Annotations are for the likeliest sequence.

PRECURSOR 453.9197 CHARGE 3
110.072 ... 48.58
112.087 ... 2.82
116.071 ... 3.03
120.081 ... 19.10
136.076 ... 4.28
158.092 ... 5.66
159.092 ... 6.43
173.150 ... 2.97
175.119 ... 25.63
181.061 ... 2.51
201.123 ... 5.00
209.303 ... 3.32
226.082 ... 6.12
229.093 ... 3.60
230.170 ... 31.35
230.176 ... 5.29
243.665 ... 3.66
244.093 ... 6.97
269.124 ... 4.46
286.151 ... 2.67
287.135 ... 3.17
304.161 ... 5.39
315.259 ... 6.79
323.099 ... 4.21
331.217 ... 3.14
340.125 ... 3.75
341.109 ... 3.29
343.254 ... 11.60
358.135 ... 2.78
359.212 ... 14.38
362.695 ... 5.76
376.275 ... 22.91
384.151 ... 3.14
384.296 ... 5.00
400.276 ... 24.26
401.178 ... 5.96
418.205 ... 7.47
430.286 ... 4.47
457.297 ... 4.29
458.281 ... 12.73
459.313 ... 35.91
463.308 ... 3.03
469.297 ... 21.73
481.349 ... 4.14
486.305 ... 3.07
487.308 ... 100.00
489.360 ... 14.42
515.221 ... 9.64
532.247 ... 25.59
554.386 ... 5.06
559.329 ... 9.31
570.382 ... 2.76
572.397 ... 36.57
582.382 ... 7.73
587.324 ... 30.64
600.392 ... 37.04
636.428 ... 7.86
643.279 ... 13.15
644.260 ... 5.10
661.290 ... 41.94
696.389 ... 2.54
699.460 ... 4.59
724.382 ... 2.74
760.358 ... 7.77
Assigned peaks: 175.119 (y1 +R), 304.161 (y2 +E), 418.205 (y3 +N), 532.247 (y4 +N), 661.290 (y5 +E), 760.358 (y6 +V), 343.254 (b1 +[TMT6plex]-L), 400.276 (b2 +G), 487.308 (b3 +S), 600.392 (b4 +L), 699.460 (b5 +V), 158.092 (y1-NH3), 286.151 (y2-H2O), 287.135 (y2-NH3), 401.178 (y3-NH3), 515.221 (y4-NH3), 643.279 (y5-H2O), 644.260 (y5-NH3), 469.297 (b3-H2O), 582.382 (b4-H2O), 315.259 (a1), 459.313 (a3), 572.397 (a4), 201.123 (int(SL)), 226.082 (int(EN-H2O)), 229.093 (int(NN)), 244.093 (int(EN)), 340.125 (int(ENN-H2O)), 358.135 (int(ENN)), 112.087 (imm R-NH3), 230.170 (whole tag)
Matches:
* [TMT6plex]-LGSLVENNER (99%)
Modified residues: a TMT 6/10/11-plex tag on the N-terminus
Formula: C54[13C]4H99N16[15N]O20
Calculated monoisotopic mass: 1358.7357 Da
Precursor error: +1.2 ppm
Explained intensity: 65%
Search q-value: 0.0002
Measured neutral mass: 1358.737 Da
Order not fixed by the main ion series: none

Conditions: Material from Homo sapiens was analysed. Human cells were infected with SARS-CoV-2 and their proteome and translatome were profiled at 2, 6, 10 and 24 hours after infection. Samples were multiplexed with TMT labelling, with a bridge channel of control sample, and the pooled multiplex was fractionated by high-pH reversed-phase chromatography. Sample details: run type: fraction series; material: cells; fraction: 3. Digestion enzyme: trypsin. Acquired on Q Exactive HF with HCD.